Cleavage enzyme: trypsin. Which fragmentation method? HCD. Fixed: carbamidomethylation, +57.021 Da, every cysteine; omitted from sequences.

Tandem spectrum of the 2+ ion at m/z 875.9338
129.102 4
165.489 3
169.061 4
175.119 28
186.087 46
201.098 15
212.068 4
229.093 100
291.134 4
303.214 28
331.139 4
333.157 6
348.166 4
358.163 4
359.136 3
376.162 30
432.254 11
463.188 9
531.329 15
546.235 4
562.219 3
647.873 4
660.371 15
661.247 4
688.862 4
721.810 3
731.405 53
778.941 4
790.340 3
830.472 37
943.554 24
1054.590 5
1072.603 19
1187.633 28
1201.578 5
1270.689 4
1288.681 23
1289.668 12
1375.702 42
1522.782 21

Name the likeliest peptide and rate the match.
#1 (+43.01)-GQFSTDELVAEVEKR 99%

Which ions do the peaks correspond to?
175.119	y1
303.214	y2
432.254	y3
531.329	y4
660.371	y5
731.405	y6
830.472	y7
943.554	y8
1072.603	y9
1187.633	y10
1288.681	y11
1375.702	y12
1522.782	y13
229.093	b2
376.162	b3
463.188	b4
1054.590	y9-H2O
1270.689	y11-H2O
212.068	b2-NH3
359.136	b3-NH3
546.235	b5-H2O
661.247	b6-H2O
201.098	a2
348.166	a3
358.163	internal DEL

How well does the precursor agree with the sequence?
Expected m/z 875.9339; deviation -0.2 ppm.

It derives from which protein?
Clathrin heavy chain 2 (CLTCL1, P53675), residues 838 to 852; number of other genes with the same peptide: 1.

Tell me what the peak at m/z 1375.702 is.
The peak at m/z 1375.702 comes from y12, that is, the last 12 residues (STDELVAEVEKR), charge 1+.